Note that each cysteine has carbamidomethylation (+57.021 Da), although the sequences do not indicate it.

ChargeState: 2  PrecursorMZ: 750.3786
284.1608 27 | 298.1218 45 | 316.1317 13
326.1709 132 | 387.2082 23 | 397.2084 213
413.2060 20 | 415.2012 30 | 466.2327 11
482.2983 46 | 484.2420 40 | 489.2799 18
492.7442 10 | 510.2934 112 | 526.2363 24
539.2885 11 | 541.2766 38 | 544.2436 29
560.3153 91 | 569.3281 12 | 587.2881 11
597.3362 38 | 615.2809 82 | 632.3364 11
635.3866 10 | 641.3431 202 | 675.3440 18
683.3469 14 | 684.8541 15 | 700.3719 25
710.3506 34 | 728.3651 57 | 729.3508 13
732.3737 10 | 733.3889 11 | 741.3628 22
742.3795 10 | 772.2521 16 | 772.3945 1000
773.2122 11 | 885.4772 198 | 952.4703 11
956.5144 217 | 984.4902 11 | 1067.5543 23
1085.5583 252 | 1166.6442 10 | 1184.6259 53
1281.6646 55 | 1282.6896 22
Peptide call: MSPVEALPDASGAVR
Estimated confidence: confident, 99%
Modified residues: none | Elemental formula: C63H106N18O22S | Calculated monoisotopic mass: 1498.7450 Da | Explained intensity: 87% | Bonds covered: 10 of 14 | Residues the ladder does not order: S11-R15
Peak annotations:
284.1608  int. SPV
298.1218  b3-H2O+
316.1317  b3+
326.1709  int. PVE
387.2082  a4+
397.2084  int. PVEA
413.2060  int. SPVE
415.2012  b4+
489.2799  y5+
510.2934  int. PVEAL
526.2363  b5-H2O+
544.2436  b5+
560.3153  y6+
587.2881  a6+
615.2809  b6+
632.3364  y13-H2O++
641.3431  y13++
675.3440  y7+
684.8541  y14++
700.3719  a7+
710.3506  b7-H2O+
728.3651  b7+
772.3945  y8+
885.4772  y9+
956.5144  y10+
1067.5543  y11-H2O+
1085.5583  y11+
1184.6259  y12+

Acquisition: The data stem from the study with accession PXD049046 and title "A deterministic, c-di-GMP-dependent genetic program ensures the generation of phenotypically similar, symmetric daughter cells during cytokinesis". The sample is from Myxococcus xanthus. Experimental condition: material: cells; treatment: biotin 100 µM and cephalexin 35 µg/ml; time: 4 h; medium: 1% CTT liquid medium; extract: streptavidin enrichment of biotinylated proteins, on-bead tryptic digest. Digestion enzyme: trypsin. Tandem mass spectra were obtained on Orbitrap Exploris 480 by means of HCD fragmentation.